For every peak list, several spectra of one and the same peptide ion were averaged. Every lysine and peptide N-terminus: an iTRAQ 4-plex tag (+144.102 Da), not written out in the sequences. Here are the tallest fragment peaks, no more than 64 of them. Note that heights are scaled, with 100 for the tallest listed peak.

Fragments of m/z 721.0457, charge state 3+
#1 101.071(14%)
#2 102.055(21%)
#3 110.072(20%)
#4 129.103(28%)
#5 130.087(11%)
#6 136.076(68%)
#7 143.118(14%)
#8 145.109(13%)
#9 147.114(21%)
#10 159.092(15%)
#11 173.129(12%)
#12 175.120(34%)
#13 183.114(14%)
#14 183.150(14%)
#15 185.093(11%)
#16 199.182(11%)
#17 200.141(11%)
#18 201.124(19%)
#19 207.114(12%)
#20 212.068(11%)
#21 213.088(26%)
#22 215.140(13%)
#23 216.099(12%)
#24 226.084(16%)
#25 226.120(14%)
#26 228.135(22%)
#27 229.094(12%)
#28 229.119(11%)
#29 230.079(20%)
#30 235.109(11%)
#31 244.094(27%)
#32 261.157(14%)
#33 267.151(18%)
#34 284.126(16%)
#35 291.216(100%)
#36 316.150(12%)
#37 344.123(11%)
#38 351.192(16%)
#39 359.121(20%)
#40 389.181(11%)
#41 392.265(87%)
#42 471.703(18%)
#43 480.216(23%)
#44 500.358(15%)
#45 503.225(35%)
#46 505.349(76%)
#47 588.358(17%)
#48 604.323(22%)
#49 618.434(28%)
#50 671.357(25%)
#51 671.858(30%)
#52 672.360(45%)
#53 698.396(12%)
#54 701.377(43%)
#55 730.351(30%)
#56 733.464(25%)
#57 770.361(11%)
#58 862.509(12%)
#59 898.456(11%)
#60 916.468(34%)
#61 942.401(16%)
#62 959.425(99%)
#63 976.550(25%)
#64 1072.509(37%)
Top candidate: EDNLNNDLLNEDILTK
How sure: very strong, 99%
Mods: only the fixed ones | Explained intensity: 42% | Bond coverage: 12 of 15 | Order not fixed by the main ion series: E1-D2, L4-N5, N6-D7
Fragment annotation: E immonium 102.055, tag ion 145.109, y1 291.216, int. NND 344.123, int. NED 359.121, b2 389.181, y2 392.265, b3 503.225, y3 505.349, y4 618.434, b5 730.351, y5 733.464, y6 862.509, b7-NH3 942.401, b7 959.425, y7 976.550, b8 1072.509

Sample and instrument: The biological source of the sample is Plasmodium falciparum. Peptide fragmentation: HCD.